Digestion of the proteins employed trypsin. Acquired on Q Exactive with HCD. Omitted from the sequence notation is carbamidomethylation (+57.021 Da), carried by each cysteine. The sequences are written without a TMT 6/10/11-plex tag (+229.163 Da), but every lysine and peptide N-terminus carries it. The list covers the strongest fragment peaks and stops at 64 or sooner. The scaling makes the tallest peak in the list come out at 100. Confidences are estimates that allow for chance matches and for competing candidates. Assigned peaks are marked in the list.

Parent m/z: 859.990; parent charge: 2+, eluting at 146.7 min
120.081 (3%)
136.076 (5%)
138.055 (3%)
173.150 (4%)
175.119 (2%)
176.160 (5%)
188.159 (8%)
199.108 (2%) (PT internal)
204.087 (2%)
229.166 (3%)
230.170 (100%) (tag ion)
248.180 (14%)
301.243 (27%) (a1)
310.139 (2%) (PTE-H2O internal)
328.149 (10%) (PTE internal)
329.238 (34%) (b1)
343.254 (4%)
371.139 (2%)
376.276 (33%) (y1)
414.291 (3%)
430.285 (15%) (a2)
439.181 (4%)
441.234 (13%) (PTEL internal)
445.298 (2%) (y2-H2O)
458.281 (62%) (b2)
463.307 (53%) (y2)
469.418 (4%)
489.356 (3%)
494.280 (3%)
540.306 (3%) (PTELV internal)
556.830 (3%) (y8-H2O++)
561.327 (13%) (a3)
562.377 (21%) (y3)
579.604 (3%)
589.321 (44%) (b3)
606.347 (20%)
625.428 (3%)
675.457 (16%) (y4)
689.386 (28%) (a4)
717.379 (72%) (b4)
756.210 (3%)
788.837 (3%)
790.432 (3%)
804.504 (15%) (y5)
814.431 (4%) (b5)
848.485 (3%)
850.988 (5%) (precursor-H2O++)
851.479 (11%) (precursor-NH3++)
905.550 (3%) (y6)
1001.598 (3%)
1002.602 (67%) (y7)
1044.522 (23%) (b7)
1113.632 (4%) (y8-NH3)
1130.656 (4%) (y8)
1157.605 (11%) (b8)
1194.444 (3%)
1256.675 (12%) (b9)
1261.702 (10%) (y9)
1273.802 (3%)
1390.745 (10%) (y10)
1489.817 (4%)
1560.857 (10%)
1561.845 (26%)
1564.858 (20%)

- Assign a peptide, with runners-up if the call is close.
  VEMQPTELVSK, confident, 99%

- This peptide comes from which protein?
  Band 4.1-like protein 2 (EPB41L2, O43491), residues 161 to 171.

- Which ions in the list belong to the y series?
  y1, y2, y3, y4, y5, y6, y7, y8, y9 and y10.

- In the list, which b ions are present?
  b1, b2, b3, b4, b5, b7, b8 and b9.